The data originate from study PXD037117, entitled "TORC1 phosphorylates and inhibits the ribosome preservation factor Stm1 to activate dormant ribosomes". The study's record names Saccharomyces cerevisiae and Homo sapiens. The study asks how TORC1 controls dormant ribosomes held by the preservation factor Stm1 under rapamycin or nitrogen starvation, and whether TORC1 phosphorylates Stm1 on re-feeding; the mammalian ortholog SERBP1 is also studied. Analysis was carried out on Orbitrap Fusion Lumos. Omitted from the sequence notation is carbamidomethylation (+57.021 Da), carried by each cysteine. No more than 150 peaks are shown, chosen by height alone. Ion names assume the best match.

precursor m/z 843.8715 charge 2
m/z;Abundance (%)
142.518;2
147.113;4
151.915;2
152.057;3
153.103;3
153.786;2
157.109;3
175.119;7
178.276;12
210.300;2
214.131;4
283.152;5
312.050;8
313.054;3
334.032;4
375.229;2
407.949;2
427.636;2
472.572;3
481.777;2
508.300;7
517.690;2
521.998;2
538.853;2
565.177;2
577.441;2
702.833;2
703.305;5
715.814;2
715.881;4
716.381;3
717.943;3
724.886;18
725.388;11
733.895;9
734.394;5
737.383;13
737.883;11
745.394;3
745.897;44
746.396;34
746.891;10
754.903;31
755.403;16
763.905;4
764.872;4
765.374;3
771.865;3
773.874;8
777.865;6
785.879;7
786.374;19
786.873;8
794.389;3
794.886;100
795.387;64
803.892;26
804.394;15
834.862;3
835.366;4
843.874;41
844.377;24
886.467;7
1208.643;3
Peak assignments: nothing assigned
Suggested sequence: unassigned